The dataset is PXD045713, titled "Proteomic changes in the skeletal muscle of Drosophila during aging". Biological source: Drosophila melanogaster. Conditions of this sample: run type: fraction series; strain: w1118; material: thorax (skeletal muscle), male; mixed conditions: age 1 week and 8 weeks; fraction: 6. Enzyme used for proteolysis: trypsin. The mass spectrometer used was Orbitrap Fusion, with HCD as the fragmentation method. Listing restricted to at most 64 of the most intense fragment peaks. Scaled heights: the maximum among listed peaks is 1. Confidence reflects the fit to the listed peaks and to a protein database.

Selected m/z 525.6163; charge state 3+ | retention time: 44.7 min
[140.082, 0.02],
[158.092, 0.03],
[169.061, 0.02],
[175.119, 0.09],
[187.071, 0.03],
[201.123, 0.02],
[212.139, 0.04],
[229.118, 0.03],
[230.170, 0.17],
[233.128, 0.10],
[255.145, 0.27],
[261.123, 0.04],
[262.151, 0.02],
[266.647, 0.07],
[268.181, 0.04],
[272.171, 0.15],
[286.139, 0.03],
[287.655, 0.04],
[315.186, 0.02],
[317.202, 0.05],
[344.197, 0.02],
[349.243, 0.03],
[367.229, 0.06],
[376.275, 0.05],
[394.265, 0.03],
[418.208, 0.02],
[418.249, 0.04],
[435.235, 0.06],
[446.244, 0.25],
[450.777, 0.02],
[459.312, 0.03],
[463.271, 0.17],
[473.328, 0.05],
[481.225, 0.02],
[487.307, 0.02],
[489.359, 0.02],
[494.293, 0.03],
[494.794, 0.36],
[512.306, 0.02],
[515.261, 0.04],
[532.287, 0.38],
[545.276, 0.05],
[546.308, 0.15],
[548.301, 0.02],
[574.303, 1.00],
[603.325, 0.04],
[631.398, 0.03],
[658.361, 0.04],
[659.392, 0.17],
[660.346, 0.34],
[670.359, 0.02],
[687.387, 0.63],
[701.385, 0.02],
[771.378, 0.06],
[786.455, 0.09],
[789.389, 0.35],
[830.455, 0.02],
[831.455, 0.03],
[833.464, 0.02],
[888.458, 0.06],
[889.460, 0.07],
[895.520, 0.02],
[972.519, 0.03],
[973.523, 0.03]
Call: [TMT6plex]-SEQLVEGAPYPR (99%)
Mods: a TMT 6/10/11-plex tag on the N-terminus
Monoisotopic mass: 1573.8303 Da
Explained intensity: 78%
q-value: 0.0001
Protein match: Integrin alpha-PS2 (if, P12080)
Position in protein: 453-464
Observed mass: 1573.827 Da
Matched peaks:
y1 +R 175.119
y2 +P 272.171
y3 +Y 435.235
y4 +P 532.287
y4++ 266.647
y5 +A 603.325
y6 +G 660.346
y7 +E 789.389
y8 +V 888.458
b1 +[TMT6plex]-S 317.202
b2 +E 446.244
b3 +Q 574.303
b4 +L 687.387
b5 +V 786.455
b7 +EG 972.519
y1-NH3 158.092
y2-NH3 255.145
y3-NH3 418.208
y4-NH3 515.261
y7-H2O 771.378
b4-NH3 670.359
a2 418.249
a3 546.308
a4 659.392
internal-EG-H2O 169.061
internal-EG 187.071
internal-VE-CO 201.123
internal-VE 229.118
internal-PY-CO 233.128
internal-PY 261.123
internal-VEG 286.139
intact tag 230.170
y8 isotope 889.460
b7 isotope 973.523